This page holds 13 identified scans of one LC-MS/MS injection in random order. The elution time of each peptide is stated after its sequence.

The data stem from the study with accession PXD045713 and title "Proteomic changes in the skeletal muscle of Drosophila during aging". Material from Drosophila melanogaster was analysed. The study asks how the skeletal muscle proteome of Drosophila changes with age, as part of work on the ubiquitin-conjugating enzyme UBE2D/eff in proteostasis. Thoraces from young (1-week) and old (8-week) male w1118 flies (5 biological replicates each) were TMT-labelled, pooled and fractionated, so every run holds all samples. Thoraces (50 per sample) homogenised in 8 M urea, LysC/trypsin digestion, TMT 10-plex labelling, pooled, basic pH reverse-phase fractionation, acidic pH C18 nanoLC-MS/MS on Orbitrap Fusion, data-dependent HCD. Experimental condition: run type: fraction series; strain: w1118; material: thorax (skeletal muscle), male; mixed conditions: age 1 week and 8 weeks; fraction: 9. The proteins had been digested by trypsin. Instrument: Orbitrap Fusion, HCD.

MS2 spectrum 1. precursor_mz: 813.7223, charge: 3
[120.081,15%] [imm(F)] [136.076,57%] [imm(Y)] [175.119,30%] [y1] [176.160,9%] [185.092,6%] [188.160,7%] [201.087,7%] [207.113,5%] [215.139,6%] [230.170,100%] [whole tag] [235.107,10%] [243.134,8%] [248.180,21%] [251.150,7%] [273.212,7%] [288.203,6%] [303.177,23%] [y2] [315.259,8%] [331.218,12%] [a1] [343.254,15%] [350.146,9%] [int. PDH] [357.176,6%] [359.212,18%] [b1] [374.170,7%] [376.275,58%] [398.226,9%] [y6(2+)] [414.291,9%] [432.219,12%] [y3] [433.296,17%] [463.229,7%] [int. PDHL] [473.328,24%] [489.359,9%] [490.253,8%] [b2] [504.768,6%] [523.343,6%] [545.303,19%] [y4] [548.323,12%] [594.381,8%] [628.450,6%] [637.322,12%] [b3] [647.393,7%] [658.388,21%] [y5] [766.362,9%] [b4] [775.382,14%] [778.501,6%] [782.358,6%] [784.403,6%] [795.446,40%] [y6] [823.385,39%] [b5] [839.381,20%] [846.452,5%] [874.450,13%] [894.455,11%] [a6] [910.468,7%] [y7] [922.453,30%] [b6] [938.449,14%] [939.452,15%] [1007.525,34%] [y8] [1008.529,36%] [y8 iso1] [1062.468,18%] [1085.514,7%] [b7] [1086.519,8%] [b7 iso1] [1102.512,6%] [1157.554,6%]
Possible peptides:
* [TMT6plex]-EMFEGVYAEM[Oxidation]PDHLIEQR - 99%
RT (min): 97.4

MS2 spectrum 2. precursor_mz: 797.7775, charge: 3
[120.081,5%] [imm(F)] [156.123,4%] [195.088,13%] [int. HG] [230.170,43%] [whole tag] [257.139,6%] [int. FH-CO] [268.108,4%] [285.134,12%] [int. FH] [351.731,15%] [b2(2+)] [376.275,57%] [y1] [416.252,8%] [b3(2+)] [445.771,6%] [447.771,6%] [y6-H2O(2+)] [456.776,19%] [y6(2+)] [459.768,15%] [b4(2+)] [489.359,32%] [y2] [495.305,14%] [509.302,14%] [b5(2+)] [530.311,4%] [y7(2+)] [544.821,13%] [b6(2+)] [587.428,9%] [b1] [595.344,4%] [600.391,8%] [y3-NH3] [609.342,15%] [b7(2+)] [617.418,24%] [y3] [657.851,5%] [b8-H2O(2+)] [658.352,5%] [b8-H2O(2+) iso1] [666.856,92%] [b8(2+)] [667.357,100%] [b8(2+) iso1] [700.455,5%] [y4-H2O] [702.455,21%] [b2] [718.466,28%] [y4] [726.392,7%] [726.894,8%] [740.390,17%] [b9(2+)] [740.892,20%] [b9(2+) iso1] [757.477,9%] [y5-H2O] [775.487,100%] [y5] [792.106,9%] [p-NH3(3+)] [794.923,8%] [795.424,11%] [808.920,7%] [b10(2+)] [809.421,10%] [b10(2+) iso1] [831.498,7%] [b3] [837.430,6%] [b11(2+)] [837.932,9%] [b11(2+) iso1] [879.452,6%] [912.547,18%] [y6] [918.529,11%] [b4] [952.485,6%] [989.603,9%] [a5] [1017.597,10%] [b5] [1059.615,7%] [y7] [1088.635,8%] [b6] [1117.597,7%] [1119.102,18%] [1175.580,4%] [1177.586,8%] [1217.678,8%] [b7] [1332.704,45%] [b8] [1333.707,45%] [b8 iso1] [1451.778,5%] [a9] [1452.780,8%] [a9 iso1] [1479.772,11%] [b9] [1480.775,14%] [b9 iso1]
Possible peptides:
* [TMT6plex]-K[TMT6plex]DESVAEDFHGTQIK[TMT6plex] - 99%
RT (min): 45.5

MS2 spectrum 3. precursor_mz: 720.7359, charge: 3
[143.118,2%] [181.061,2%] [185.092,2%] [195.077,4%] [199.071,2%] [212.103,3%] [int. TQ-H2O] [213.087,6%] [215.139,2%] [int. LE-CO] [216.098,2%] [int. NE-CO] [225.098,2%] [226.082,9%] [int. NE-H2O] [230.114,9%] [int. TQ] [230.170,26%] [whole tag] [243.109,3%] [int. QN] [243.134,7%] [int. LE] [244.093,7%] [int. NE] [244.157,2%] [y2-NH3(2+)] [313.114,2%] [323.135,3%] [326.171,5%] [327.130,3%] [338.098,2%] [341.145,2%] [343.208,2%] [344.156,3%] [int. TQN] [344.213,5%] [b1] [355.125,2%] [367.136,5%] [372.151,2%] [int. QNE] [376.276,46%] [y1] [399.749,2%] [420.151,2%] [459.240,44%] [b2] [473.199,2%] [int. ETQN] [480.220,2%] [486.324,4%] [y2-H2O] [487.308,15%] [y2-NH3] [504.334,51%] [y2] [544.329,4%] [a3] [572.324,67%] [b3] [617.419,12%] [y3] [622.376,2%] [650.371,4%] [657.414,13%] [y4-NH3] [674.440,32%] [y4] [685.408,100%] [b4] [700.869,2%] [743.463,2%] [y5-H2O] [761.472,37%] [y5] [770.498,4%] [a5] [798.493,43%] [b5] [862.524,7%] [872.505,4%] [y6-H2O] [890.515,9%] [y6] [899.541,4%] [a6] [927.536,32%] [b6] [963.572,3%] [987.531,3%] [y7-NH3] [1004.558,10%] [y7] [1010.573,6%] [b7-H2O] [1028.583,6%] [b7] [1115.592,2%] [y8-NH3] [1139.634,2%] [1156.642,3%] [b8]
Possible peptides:
* [TMT6plex]-NDLILETQNESGLQK[TMT6plex] - 99%
RT (min): 71.4

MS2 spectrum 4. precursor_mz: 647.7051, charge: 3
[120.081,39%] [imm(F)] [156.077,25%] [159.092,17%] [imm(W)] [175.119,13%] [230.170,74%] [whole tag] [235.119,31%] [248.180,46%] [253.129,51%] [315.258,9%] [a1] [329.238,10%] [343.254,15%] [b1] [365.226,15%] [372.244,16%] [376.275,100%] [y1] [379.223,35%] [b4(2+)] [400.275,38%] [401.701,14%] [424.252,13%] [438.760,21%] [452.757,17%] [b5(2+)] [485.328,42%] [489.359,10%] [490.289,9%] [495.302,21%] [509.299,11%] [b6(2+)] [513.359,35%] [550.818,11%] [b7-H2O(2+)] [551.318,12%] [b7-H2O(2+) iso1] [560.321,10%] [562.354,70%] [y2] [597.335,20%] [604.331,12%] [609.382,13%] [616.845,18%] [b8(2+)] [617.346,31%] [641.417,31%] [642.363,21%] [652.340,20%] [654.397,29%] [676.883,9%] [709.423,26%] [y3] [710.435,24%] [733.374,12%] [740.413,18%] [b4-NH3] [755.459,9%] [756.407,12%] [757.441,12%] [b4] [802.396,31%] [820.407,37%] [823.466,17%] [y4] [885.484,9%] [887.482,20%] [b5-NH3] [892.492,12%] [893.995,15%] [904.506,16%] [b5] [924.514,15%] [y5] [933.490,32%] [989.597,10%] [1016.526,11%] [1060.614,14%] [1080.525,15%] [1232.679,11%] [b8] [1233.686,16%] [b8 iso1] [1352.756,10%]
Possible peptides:
* [TMT6plex]-IREEFITNFWK[TMT6plex] - 99%
RT (min): 103.0

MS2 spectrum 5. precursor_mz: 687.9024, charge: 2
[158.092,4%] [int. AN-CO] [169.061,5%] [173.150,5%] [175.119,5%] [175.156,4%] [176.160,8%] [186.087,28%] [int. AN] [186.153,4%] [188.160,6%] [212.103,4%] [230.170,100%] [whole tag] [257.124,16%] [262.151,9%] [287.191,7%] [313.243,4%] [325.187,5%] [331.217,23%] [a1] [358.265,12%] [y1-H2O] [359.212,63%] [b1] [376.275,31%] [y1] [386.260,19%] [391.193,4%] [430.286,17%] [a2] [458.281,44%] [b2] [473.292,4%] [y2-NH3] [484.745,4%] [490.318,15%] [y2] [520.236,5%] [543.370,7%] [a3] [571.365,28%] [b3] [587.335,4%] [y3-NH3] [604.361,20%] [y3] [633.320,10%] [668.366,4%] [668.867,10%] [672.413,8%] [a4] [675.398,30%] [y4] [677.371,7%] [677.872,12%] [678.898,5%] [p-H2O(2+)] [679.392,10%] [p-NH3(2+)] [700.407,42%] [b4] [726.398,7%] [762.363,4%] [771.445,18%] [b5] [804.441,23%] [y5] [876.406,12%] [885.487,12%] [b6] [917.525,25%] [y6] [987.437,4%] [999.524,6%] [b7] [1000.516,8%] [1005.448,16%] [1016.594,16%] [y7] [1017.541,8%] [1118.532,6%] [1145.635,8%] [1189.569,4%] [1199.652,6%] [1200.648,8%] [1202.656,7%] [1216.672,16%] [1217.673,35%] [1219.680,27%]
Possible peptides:
* [TMT6plex]-EVLEANNK[TMT6plex] - 99%
RT (min): 36.9

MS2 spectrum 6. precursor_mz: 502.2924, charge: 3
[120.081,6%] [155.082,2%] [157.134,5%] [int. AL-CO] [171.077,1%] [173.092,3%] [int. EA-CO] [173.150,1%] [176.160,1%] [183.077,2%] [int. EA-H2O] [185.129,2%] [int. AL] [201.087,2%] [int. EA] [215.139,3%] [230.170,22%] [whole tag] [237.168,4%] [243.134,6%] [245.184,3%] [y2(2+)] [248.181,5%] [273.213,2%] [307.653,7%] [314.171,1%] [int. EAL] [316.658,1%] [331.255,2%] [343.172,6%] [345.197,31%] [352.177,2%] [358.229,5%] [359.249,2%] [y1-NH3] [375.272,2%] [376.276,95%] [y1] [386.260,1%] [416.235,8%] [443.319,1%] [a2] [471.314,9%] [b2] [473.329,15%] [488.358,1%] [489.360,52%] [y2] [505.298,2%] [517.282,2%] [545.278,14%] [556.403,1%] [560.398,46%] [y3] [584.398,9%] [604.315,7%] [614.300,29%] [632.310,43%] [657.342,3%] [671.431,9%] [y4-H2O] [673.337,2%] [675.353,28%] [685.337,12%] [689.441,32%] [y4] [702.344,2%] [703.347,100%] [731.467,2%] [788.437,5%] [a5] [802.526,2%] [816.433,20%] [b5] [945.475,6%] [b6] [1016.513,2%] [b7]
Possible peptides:
* [TMT6plex]-IQEDTEALK[TMT6plex] - 95%
RT (min): 78.5

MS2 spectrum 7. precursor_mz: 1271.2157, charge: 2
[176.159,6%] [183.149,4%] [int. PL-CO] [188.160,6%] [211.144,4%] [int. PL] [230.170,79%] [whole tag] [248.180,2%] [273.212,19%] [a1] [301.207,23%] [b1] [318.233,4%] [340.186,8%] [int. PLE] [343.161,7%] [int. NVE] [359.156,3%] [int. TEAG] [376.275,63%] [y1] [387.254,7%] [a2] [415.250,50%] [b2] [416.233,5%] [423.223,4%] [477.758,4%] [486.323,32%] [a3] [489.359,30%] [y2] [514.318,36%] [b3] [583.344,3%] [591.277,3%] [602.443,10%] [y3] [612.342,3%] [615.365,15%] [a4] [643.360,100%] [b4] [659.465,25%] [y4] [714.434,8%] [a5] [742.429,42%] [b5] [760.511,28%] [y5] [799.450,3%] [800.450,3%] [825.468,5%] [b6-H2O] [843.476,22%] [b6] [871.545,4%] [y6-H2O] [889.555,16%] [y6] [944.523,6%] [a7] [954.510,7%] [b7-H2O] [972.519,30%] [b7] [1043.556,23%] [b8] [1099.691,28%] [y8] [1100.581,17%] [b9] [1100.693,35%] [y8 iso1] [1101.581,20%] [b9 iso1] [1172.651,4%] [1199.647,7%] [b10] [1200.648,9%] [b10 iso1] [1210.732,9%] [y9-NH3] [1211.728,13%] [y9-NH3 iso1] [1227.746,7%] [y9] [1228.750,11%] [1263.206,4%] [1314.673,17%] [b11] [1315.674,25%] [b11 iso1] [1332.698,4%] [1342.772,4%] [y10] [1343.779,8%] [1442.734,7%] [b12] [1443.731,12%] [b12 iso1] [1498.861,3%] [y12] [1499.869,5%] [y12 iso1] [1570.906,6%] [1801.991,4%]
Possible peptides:
* [TMT6plex]-ANVEVTEAGVDQPLETGLLK[TMT6plex] - 99%
RT (min): 98.0

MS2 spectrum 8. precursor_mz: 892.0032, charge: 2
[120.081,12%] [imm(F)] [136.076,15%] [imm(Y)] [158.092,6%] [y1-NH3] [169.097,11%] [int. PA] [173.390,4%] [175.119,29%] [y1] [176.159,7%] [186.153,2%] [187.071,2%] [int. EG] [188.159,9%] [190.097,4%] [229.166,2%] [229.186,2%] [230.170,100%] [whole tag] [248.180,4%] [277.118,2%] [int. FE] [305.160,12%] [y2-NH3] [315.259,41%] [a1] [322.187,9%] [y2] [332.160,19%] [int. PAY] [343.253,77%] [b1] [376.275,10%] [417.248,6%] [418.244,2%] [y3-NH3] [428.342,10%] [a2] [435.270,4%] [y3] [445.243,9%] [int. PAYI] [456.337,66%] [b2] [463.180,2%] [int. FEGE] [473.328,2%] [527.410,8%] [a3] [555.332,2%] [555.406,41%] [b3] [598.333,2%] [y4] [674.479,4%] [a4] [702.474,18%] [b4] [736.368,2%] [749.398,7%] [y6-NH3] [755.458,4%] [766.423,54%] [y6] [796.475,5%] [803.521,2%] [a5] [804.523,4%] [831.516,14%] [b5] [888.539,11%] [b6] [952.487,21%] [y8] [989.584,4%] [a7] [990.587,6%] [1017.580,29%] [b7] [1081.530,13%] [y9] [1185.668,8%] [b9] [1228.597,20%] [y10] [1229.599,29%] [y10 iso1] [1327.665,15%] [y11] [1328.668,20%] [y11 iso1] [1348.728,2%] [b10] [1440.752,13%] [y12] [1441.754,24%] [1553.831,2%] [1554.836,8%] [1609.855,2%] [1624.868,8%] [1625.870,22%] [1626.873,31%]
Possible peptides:
* [TMT6plex]-LLVFEGEPAYIFR - 99%
RT (min): 132.6

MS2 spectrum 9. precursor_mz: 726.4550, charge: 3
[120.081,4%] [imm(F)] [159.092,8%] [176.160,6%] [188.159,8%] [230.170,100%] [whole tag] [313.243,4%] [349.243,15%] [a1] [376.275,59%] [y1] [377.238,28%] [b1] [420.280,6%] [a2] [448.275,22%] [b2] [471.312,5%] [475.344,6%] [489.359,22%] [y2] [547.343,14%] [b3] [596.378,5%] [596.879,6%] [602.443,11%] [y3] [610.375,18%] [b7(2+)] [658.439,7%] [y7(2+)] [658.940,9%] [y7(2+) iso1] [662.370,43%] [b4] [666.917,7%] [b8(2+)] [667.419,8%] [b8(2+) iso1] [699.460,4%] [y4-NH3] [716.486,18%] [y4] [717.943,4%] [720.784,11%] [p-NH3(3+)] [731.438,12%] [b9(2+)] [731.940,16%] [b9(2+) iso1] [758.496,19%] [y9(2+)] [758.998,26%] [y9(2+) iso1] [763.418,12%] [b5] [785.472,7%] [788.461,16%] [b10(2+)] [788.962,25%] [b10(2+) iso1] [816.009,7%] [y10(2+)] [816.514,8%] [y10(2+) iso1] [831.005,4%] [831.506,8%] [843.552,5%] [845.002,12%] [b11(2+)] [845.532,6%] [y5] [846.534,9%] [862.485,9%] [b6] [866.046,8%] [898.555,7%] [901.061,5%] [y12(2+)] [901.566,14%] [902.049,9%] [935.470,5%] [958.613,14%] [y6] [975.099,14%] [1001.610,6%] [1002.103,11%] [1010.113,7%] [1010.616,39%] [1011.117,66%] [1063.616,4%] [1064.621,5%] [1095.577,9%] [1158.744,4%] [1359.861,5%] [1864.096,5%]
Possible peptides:
* [TMT6plex]-FAVDTVK[TMT6plex]LENLIK[TMT6plex] - 99%
RT (min): 118.4

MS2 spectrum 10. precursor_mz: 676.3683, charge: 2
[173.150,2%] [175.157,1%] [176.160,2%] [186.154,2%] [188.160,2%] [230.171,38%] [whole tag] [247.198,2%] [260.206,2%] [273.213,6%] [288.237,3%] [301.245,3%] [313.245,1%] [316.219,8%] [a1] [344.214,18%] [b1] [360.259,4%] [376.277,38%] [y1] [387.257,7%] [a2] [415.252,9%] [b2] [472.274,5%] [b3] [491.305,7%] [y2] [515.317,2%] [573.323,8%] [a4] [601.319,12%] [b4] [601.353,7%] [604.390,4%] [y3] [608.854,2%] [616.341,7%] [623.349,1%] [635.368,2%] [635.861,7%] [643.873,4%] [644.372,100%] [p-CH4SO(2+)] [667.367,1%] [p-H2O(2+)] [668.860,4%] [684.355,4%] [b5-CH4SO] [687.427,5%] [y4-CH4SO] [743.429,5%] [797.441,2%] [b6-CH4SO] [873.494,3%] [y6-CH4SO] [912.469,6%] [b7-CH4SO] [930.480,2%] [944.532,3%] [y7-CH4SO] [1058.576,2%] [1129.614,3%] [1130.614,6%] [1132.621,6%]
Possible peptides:
* [TMT6plex]-NAGEM[Oxidation]IDK[TMT6plex] - 99%
RT (min): 31.8

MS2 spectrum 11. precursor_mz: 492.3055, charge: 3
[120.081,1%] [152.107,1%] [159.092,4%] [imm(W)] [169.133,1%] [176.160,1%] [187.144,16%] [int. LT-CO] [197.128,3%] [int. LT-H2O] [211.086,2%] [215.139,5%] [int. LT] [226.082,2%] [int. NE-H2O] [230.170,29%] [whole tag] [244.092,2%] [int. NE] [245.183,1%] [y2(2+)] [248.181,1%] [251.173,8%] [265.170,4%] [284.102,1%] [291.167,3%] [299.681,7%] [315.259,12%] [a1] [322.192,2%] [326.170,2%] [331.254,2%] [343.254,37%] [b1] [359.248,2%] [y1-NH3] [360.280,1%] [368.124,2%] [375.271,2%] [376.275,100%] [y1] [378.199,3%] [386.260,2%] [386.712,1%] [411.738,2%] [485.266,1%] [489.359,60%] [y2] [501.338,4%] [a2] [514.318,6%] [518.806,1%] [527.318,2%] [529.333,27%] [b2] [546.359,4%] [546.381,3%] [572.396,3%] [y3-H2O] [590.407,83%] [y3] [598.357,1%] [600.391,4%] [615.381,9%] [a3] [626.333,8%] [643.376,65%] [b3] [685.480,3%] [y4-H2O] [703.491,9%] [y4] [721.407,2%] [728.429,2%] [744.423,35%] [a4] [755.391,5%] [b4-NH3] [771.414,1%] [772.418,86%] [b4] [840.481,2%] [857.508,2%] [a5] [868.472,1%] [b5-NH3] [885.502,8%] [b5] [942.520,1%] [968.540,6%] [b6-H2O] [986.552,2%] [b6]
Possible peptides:
* [TMT6plex]-LWNELTIK[TMT6plex] - 99%
RT (min): 104.8

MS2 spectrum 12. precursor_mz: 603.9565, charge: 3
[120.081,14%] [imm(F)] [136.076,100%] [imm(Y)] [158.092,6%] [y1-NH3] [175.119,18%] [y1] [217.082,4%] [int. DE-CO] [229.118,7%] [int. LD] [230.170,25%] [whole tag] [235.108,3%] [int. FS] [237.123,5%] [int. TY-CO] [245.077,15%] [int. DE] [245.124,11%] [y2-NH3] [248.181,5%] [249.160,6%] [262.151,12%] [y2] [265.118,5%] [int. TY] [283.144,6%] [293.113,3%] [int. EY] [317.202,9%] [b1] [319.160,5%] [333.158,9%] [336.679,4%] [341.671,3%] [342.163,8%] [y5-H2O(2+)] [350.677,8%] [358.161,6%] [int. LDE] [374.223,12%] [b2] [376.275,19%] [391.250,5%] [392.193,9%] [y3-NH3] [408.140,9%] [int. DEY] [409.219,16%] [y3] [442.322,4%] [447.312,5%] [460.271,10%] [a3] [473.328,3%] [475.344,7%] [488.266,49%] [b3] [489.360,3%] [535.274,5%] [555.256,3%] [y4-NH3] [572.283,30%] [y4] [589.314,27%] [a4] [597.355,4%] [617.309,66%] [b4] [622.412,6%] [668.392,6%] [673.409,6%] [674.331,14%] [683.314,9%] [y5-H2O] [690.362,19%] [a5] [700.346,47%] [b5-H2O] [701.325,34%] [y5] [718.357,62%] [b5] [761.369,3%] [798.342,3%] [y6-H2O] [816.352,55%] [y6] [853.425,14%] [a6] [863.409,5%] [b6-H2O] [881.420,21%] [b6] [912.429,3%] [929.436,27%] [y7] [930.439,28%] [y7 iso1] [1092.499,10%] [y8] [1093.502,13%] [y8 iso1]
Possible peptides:
* [TMT6plex]-SGNETYLDEYFSR - 99%
RT (min): 68.5

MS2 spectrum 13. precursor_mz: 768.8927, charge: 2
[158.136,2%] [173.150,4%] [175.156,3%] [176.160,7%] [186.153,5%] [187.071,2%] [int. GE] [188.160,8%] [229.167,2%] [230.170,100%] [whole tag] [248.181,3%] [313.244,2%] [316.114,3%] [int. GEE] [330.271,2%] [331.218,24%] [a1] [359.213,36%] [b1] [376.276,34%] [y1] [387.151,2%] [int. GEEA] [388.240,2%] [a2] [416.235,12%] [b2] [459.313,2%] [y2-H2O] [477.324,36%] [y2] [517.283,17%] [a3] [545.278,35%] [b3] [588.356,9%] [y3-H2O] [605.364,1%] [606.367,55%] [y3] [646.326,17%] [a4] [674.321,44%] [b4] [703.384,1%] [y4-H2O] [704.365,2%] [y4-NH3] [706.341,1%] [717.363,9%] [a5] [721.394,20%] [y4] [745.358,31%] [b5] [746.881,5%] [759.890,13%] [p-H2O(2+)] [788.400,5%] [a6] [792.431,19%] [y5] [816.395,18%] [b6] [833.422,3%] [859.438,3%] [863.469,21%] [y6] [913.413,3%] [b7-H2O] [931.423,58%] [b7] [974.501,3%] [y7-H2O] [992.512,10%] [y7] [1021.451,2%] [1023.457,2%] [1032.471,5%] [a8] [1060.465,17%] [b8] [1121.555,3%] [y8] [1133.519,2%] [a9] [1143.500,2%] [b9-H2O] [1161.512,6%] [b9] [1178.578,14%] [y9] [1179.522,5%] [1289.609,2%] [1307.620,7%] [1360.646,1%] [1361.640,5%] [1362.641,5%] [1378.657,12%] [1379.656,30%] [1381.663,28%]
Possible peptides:
* [TMT6plex]-EGEEAADETK[TMT6plex] - 99%
RT (min): 28.8